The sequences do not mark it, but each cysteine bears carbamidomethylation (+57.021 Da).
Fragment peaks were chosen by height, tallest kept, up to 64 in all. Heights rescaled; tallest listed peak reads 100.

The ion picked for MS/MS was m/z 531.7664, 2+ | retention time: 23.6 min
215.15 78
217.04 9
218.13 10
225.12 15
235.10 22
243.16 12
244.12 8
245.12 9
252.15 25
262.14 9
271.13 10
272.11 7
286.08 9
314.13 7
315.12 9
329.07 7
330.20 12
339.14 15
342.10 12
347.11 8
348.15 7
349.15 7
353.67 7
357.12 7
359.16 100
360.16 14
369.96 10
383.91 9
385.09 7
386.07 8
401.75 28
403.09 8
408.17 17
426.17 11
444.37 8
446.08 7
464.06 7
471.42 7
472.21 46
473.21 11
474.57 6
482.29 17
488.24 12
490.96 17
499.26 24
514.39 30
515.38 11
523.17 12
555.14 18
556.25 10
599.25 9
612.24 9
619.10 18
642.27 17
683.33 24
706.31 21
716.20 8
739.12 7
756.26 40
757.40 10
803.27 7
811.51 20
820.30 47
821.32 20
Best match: EINSM(ox)LPSR 99%
Calculated mass: 1061.5175 Da
Matched intensity: 44%
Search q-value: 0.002
Taxon: Bacillus subtilis
Measured neutral mass: 1061.518 Da
Peak identities: 215.15 -> a2; 225.12 -> b2-H2O; 243.16 -> b2; 245.12 -> y2-NH3; 262.14 -> y2; 329.07 -> a3; 339.14 -> b3-H2O; 342.10 -> y3-NH3; 353.67 -> y6++; 357.12 -> b3; 359.16 -> y3; 360.16 -> y3 iso1; 426.17 -> b4-H2O; 472.21 -> y4; 473.21 -> y4 iso1; 706.31 -> y6; 803.27 -> y7-NH3; 820.30 -> y7; 821.32 -> y7 iso1

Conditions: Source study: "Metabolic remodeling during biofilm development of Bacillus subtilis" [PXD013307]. This one is from Bacillus subtilis subsp. subtilis NCIB 3610 = ATCC 6051 = DSM 10. Proteins were subjected to digestion with trypsin. MS2 fragmentation method: HCD. Fragment m/z values are accurate only to about 0.5.